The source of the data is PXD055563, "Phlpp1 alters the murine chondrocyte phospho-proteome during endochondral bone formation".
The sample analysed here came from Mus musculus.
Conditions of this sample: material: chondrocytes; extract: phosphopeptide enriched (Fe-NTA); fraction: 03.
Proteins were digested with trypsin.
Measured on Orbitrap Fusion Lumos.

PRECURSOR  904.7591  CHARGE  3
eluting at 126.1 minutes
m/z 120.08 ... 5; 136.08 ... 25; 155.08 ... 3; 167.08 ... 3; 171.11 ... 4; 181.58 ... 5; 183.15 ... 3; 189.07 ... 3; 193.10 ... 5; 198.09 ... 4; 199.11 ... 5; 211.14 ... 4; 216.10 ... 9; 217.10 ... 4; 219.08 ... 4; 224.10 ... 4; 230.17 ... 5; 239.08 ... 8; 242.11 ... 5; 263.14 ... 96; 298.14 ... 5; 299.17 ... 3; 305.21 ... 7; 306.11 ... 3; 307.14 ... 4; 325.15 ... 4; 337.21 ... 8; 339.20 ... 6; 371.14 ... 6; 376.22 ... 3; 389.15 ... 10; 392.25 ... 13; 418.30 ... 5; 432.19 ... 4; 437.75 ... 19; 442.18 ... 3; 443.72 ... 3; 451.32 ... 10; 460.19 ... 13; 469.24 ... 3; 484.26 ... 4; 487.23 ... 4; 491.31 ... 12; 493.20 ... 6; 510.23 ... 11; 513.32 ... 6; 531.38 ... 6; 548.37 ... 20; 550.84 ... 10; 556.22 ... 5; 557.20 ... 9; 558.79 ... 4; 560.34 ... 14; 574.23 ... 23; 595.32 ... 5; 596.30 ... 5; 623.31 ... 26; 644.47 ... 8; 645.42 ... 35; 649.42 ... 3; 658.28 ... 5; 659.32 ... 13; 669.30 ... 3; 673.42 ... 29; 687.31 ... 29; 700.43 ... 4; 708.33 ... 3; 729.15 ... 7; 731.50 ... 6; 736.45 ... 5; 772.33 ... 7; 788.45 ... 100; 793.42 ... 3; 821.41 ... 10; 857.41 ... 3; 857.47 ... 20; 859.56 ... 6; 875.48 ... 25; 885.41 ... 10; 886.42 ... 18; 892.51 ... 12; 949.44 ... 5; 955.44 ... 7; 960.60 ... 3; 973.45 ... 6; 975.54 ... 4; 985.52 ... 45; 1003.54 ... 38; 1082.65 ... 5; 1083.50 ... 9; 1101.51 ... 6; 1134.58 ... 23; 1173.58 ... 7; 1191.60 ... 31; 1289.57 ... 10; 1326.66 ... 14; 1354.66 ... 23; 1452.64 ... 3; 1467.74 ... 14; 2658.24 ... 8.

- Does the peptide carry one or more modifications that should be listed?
  Yes, record a TMTpro tag on the N-terminus, phosphorylation on S3 and oxidation on M17.

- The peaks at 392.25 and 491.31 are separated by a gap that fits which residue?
  Taking the difference yields 99.06, in agreement with valine (V), residue mass 99.07.

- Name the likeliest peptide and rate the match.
  #1 [TMTpro]-SVS[Phospho]LDSQMGYLPTPGSM[Oxidation]ANLPF (confidence 99%)

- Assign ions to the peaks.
  263.14 [y2] | 376.22 [y3] | 708.33 [y6] | 949.44 [y9] | 392.25 [b1] | 491.31 [b2] | 886.42 [b5] | 973.45 [b6] | 1101.51 [b7] | 1289.57 [b9] | 1452.64 [b10] | 560.34 [b3-H3PO4] | 673.42 [b4-H3PO4] | 788.45 [b5-H3PO4] | 875.48 [b6-H3PO4] | 955.44 [b6-H2O] | 1003.54 [b7-H3PO4] | 1083.50 [b7-H2O] | 1134.58 [b8-H3PO4] | 1191.60 [b9-H3PO4] | 1354.66 [b10-H3PO4] | 1467.74 [b11-H3PO4] | 155.08 [internal PG] | 171.11 [internal PT-CO] | 183.15 [internal LP-CO] | 189.07 [internal MG] | 198.09 [internal SQ-H2O] | 199.11 [internal PT] | 211.14 [internal LP] | 216.10 [internal SQ] | 219.08 [internal M[Oxidation]A] | 224.10 [internal PGS-H2O] | 242.11 [internal PGS] | 299.17 [internal ANL] | 306.11 [internal SM[Oxidation]A] | 389.15 [internal PGSM[Oxidation]] | 460.19 [internal PGSM[Oxidation]A] | 574.23 [internal PGSM[Oxidation]AN] | 120.08 [imm(F)] | 136.08 [imm(Y)] | 305.21 [whole tag]